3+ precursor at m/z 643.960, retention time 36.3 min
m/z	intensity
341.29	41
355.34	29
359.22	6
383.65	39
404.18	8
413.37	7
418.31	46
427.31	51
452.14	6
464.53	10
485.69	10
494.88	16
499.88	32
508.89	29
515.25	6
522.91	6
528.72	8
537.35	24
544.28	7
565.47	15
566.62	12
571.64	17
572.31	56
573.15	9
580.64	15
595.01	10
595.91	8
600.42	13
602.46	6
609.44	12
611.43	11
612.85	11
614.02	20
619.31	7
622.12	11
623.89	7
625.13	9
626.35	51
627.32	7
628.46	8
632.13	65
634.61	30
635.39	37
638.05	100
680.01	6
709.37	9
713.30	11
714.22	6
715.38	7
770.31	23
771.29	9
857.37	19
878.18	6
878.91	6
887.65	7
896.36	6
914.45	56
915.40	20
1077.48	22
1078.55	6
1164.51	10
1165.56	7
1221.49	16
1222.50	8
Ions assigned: 452.14 [y4] | 626.35 [y6 +SS] | 713.30 [y7 +S] | 770.31 [y8 +G] | 857.37 [y9 +S] | 914.45 [y10 +G] | 1077.48 [y11 +Y] | 1164.51 [y12 +S] | 1221.49 [y13 +G] | 611.43 [y13++] | 680.01 [y14++ +H] | 515.25 [b5] | 572.31 [b6 +G] | 709.37 [b7 +H] | 355.34 [b7++] | 383.65 [b8++ +G] | 427.31 [b9++ +S] | 508.89 [b10++ +Y] | 537.35 [b11++ +G] | 580.64 [b12++ +S] | 609.44 [b13++ +G] | 896.36 [y10-H2O] | 602.46 [y13-H2O++] | 499.88 [b10-H2O++] | 600.42 [b13-H2O++] | 544.28 [a6] | 638.05 [prec-H2O+++] | 573.15 [b6 isotope] | 627.32 [y6 isotope] | 714.22 [y7 isotope] | 771.29 [y8 isotope] | 915.40 [y10 isotope] | 1078.55 [y11 isotope] | 1165.56 [y12 isotope] | 1222.50 [y13 isotope]
ID: (tmt)-GGGGGGHGSYGSGSSSGGYR [99%]
Elemental formula: C75[13C]4H117N26[15N]O30 | Calculated mass: 1928.8564 Da | Share of listed intensity explained: 62% | Bonds covered: 11 of 19 | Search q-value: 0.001 | Source protein: Keratin, type II cytoskeletal 1 (KRT1, P04264) | Protein positions: 569-588 | Cleavage: one end was not made by the enzyme | Stretches of unproven order: G1-G5, G17-R20

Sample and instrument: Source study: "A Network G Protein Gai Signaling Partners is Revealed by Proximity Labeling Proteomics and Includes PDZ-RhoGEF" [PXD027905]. The sample material stems from Homo sapiens. The enzyme used for digestion was trypsin. Tandem mass spectra were obtained on Orbitrap Fusion by means of CID fragmentation. Fragment m/z values are accurate only to about 0.5.